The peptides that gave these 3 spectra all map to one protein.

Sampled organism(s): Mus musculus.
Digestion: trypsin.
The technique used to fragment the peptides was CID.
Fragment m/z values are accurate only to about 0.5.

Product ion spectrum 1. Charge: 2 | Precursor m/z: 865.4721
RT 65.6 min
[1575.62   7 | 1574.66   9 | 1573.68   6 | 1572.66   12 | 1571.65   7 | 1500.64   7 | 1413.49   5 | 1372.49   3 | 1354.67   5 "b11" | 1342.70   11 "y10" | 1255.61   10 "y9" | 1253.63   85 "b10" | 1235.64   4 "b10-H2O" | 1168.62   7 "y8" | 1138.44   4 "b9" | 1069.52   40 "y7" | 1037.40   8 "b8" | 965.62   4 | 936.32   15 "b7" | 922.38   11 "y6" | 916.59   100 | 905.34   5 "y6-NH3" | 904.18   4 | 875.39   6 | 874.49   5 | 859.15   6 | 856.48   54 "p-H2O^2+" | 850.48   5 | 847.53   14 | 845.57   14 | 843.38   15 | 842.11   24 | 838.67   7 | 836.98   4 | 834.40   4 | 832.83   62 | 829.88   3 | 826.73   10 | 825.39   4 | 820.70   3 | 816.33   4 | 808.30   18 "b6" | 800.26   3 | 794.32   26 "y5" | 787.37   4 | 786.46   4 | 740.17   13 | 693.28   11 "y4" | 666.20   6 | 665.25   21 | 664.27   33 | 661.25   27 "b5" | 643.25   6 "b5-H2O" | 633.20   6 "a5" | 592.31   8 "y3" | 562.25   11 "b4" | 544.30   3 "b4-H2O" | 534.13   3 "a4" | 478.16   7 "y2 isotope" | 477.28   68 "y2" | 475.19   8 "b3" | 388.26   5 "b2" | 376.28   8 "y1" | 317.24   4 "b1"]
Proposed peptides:
- (tmt)-SASSVFQTTDTK(tmt)	almost certain, 99%

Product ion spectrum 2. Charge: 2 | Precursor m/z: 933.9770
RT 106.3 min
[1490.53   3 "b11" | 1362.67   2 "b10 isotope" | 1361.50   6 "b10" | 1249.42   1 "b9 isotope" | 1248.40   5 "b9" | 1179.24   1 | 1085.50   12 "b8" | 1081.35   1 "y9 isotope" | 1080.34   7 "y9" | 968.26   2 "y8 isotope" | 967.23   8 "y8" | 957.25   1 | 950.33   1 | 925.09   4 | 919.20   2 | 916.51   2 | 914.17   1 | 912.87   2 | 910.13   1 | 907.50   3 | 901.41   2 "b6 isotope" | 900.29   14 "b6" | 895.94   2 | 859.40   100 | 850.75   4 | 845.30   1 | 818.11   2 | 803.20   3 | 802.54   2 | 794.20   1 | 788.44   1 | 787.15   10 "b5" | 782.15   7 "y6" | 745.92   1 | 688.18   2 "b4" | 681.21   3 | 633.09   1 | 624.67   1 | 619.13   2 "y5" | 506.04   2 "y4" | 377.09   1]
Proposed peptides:
- (tmt)-SENQVLGQYIENLM	almost certain, 99%

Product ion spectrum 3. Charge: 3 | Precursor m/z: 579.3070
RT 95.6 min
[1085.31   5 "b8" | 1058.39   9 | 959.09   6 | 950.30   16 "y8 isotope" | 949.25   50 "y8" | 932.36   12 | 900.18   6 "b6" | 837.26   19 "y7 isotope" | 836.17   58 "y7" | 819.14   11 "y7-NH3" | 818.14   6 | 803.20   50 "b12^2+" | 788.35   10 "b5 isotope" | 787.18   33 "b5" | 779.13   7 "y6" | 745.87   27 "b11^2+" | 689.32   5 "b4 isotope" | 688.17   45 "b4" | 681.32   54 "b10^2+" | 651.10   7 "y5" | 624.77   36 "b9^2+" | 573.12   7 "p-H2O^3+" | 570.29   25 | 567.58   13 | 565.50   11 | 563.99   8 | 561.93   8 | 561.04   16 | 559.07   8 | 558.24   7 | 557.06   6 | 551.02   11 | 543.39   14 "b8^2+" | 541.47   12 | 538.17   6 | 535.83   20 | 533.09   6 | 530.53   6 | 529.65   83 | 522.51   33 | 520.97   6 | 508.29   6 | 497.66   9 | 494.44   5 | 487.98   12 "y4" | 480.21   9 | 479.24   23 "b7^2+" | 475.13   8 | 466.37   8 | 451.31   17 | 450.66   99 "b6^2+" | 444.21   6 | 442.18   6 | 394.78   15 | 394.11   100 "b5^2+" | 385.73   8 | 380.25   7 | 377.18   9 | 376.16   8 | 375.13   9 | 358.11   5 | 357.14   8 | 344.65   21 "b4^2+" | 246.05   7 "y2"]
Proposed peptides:
- (tmt)-SENQVLGQYIENL	almost certain, 99%

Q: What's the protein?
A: Short coiled-coil protein (Scoc, Q78YZ6).

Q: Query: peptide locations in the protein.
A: SENQVLGQYIENL (96-108), SENQVLGQYIENLM (96-109), SASSVFQTTDTK (110-121).

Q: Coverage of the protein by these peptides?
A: Together they cover 26 out of 125 residues (21%).